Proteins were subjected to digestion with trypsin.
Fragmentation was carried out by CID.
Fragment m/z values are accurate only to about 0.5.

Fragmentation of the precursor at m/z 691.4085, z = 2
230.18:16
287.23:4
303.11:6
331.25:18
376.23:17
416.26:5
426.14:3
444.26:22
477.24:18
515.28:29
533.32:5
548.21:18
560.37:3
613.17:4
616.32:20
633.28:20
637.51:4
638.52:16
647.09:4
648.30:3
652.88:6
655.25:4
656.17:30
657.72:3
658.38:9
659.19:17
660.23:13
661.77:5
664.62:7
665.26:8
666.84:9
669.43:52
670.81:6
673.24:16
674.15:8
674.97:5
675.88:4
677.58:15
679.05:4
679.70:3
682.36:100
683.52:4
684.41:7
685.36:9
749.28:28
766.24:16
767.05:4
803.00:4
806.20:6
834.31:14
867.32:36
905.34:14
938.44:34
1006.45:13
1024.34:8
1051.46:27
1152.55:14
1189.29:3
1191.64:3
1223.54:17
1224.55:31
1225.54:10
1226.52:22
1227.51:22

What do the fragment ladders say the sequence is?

Since the precursor at m/z 691.4085 has charge 2+, its neutral mass is 1380.802 Da.

y ladder (C-terminus first), start = water + proton (19.018):
y1 376.23: +357.21 = K(+229.16)
y2 477.24: +101.01 = T
y3 548.21: +70.97 = A
y 766.24: +218.03 = a mass that would fit A + F, or A + M(+15.99), or M + S
y 867.32: +101.08 = T
y 938.44: +71.12 = A
y 1051.46: +113.02 = L/I
Last y ion to MH+: 330.35 = T with the terminal +229.16

b series read N-terminus first; origin at a proton (1.007):
b1 331.25: +330.24 = T with the terminal +229.16
b2 444.26: +113.01 = L/I
b3 515.28: +71.02 = A
b4 616.32: +101.04 = T
b 834.31: +217.99 = a mass that would fit A + F, or A + M(+15.99), or M + S
b 905.34: +71.03 = A
b 1006.45: +101.11 = T
Gap from the last b ion to MH+ - H2O: 357.35 = K(+229.16)

Sequence with mass gaps: (tmt)-TLAT<gap 217.99>ATK(tmt). I and L are not distinguished.

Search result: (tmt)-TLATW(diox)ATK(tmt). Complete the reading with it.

217.99 = W(diox) (calculated 218.069)
Its calculated mass is 1380.802 Da, and the precursor gives 1380.802.

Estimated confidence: highly likely
Ions assigned: y1 376.23 | y2 477.24 | y3 548.21 | y4 766.24 | y5 867.32 | y6 938.44 | y7 1051.46 | b1 331.25 | b2 444.26 | b3 515.28 | b4 616.32 | b5 834.31 | b6 905.34 | b7 1006.45 | y4-NH3 749.28 | b2-H2O 426.14 | a1 303.11 | a2 416.26 | precursor-H2O 2+ 682.36 | y4 iso1 767.05